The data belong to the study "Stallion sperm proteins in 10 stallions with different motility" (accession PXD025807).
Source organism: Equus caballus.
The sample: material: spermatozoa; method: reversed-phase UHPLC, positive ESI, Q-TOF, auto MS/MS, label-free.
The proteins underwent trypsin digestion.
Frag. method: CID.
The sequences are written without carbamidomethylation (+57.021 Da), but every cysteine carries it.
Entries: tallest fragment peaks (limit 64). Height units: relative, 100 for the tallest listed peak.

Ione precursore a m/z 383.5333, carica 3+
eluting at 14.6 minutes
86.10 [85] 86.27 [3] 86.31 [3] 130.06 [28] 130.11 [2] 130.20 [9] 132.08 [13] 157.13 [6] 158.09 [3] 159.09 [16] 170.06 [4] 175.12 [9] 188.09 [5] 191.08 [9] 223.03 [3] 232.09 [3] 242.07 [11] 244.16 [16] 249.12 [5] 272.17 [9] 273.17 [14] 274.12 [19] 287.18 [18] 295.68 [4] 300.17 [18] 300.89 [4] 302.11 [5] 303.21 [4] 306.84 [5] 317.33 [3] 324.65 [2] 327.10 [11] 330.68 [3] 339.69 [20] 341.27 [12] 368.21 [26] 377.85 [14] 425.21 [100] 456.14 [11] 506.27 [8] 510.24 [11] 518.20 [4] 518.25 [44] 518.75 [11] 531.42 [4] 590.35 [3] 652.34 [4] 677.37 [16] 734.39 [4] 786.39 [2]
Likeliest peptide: LWDGSGMVKR
Posterior probability: 0.99
PTMs: none
Elemental formula: C50H81N15O14S
Backbone bonds with an ion: 7 of 9
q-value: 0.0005
Source protein: L-amino-acid oxidase (IL4I1, A0A5F5PJ15)
Residues: 456-465
Observed mass: 1147.578 Da
Stretches of unproven order: G6-V8
Explained peaks: [(175.12, "y1+"), (303.21, "y2+"), (590.35, "y5+"), (295.68, "y5++"), (677.37, "y6+"), (734.39, "y7+"), (425.21, "y8++"), (518.25, "y9++"), (300.17, "b2+"), (330.68, "y6-NH3++"), (272.17, "a2+"), (377.85, "p-NH3+++"), (274.12, "internal WD-CO"), (302.11, "internal WD"), (86.10, "immonium L/I"), (159.09, "immonium W")]